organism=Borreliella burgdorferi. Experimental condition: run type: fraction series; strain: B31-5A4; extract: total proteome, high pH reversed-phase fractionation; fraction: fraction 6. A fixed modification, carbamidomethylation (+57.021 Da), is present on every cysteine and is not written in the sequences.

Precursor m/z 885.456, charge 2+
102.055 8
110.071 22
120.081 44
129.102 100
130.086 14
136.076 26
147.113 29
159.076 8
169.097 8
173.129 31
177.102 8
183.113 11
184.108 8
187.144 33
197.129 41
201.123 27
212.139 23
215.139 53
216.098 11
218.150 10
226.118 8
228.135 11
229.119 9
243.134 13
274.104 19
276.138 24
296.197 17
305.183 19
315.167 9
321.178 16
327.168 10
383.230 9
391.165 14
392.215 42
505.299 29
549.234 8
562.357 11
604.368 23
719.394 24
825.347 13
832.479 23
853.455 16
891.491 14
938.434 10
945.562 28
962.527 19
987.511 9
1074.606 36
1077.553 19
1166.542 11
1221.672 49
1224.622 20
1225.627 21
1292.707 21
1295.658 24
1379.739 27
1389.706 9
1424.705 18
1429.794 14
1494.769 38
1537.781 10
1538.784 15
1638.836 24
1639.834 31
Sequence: M(+15.99)KDSAFELLDVISSAK
Confidence: 99%
Modified residues: oxidation on M1 | Formula: C77H128N18O27S | Monoisotopic mass: 1768.8917 Da | Explained intensity: 62% | Precursor neutral mass: 1768.897 Da
Fragment assignments:
mz,ion
129.10,y(1)-18
215.14,internal EL-28
1221.67,y(11)
120.08,immonium F
392.22,y(4)
1494.77,y(14)
1074.61,y(10)
147.11,y(1)
505.30,y(5)
945.56,y(9)
1379.74,y(13)
201.12,y(2)-17
276.14,b(2)
719.39,y(7)
604.37,y(6)
832.48,y(8)
212.14,b(2)-64
1292.71,y(12)
274.10,internal DSA
305.18,y(3)
853.46,precursor-64(2+)
130.09,y(1)-17
391.17,b(3)
243.13,internal EL
825.35,b(7)
1166.54,b(10)
938.43,b(8)
218.15,y(2)
327.17,b(3)-64
987.51,b(9)-64
229.12,internal LD
102.06,immonium E
159.08,internal SA
549.23,b(5)